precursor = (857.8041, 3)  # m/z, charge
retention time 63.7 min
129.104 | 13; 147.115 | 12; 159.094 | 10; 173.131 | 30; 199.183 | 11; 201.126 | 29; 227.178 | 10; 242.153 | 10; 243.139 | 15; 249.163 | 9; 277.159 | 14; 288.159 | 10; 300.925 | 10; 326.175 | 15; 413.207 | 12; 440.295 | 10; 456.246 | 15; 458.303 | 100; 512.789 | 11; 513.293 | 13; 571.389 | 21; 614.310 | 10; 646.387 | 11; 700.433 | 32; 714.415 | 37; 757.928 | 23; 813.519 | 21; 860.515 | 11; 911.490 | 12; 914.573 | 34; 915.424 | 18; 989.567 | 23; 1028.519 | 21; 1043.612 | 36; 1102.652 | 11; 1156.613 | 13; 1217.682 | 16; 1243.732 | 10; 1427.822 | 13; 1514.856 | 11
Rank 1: NKEWDELLQATSLETIEIPTLK
Match confidence: 0.99
Could also be: -
Modifications: none | Formula: C115H187N27O39 | Mass error: +16.5 ppm | Explained intensity: 63% | Bonds covered: 11 of 21 | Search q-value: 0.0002 | Protein match: DivIVA domain-containing protein (RAK27_15950, A0AAW9JTH2) | Protein positions: 145-166
Fragment assignments: 147.12 [y(1)], 458.30 [y(4)], 571.39 [y(5)], 700.43 [y(6)], 813.52 [y(7)], 914.57 [y(8)], 1043.61 [y(9)], 1243.73 [y(11)], 915.42 [b(7)], 1028.52 [b(8)], 614.31 [b(10)++], 129.10 [y(1)-H2O], 440.30 [y(4)-H2O], 1156.61 [y(20)-NH3++], 173.13 [SL-CO internal], 199.18 [LL-CO internal], 201.13 [SL internal], 227.18 [LL internal], 242.15 [LQ internal], 243.14 [EL internal], 159.09 [imm(W)]

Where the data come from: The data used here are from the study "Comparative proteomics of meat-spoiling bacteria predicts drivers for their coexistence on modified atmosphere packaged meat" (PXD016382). Experimental condition: material: bacterial cells; medium: meat simulation medium; time: exponential growth phase. Digestion of the proteins employed trypsin. Acquisition: HCD on Q Exactive HF-X.